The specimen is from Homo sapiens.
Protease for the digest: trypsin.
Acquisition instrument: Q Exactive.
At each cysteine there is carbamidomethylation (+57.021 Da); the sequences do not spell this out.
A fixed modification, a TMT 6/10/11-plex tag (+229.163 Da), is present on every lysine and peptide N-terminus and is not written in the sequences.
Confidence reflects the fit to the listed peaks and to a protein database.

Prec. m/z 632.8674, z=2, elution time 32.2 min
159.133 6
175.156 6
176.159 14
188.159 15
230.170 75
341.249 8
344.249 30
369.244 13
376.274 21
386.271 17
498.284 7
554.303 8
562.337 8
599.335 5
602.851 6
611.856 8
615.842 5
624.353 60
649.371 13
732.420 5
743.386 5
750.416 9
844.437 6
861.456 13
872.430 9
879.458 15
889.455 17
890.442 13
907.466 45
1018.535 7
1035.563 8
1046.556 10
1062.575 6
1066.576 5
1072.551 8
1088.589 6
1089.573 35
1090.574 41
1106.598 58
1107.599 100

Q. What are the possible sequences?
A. RETSGEK, probability 99%

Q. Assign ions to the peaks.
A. whole tag (230.170), y1 (376.274), b1 (386.271), b2-NH3 (498.284), y3 (562.337), b3-NH3 (599.335), prec-NH3²⁺ (624.353), y4 (649.371), b5-NH3 (743.386), y5 (750.416), y6-H2O (861.456), b6-NH3 (872.430), y6 (879.458), b6 (889.455)

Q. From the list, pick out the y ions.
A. y1, y3, y4, y5 and y6.